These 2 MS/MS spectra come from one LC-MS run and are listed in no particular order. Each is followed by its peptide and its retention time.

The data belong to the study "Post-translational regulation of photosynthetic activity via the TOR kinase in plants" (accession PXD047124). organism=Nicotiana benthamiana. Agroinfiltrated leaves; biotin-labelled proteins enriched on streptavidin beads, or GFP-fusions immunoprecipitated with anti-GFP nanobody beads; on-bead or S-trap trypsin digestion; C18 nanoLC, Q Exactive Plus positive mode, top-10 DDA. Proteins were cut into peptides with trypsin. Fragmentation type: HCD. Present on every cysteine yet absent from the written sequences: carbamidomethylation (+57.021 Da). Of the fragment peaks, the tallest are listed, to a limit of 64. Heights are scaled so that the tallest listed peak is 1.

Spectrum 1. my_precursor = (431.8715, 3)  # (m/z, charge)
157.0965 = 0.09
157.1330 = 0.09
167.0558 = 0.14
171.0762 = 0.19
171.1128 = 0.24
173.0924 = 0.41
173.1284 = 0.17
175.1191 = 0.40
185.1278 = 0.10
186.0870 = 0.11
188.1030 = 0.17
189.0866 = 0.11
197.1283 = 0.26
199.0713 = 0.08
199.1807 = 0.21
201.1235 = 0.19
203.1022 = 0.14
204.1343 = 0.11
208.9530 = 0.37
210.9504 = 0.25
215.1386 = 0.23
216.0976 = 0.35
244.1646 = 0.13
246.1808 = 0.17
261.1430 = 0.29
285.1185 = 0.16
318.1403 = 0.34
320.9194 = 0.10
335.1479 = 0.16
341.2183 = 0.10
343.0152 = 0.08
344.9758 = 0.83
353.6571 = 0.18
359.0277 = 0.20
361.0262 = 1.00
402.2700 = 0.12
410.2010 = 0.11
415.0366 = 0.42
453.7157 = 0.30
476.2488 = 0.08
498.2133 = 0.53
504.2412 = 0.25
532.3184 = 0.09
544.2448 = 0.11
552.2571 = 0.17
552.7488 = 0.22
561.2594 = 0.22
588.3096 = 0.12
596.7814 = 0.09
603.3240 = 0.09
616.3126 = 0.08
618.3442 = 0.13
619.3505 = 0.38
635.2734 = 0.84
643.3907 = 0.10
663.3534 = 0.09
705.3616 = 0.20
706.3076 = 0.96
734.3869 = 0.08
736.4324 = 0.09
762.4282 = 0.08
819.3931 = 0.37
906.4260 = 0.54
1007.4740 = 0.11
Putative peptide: TANTSLAHYCR
Probability: 0.99
Fragment annotation: y5 706.31 | y4 635.27 | y7 906.43 | y3 498.21 | b2 173.09 | y1 175.12 | y6 819.39 | int NT 216.10 | y4^2 318.14 | y7^2 453.72 | y8^2 504.24 | y9^2 561.26 | y9-17^2 552.75 | int SL 201.12 | int TS-18 171.08 | y5^2 353.66 | int SL-28 173.13 | y9-18^2 552.26 | int NT-28 188.10 | y2 335.15 | y8 1007.47 | int TS 189.09 | y6^2 410.20 | int AN 186.09 | int LA 185.13 | y10^2 596.78 | int LA-28 157.13
Retention time: 15.9 min

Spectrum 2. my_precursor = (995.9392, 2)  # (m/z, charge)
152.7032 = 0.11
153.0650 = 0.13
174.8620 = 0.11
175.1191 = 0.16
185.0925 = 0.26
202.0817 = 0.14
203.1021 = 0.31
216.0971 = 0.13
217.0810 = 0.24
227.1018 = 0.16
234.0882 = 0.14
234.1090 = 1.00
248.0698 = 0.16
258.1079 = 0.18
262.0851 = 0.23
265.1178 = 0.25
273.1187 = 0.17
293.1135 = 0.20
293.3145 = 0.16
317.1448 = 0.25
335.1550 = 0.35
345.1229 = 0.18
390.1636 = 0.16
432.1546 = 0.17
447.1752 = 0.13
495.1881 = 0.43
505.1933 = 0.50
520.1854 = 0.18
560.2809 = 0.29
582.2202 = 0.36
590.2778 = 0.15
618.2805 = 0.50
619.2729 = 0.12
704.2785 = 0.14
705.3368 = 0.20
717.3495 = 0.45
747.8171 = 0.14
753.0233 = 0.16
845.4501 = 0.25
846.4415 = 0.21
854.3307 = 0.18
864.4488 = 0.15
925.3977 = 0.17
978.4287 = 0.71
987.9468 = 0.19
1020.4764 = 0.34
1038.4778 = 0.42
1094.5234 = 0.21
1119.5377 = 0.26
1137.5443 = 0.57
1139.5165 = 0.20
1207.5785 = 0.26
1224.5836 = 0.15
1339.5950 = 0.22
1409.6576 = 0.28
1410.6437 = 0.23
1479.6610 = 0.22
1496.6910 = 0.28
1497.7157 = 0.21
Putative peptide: EYKPEYDIVSNASCTTN
Probability: 0.99
Fragment annotation: y2 234.11 | b9 1137.54 | int PEYD 505.19 | int PEYDI 618.28 | int PEYDIV 717.35 | y4 495.19 | b8 1038.48 | y5 582.22 | y3 335.16 | b8-18 1020.48 | int TT 203.10 | b13 1496.69 | b12 1409.66 | int TT-18 185.09 | b9-18 1119.54 | a2 265.12 | y3-18 317.14 | y2-17 217.08 | int CT 262.09 | b13-17 1479.66 | b2 293.11 | b12^2 705.34 | y8 854.33 | int SNA 273.12 | b7 925.40 | int PEY 390.16 | int SC 248.07 | int PE 227.10 | b10 1224.58 | int SN 202.08 | y2-18 216.10
Retention time: 28.3 min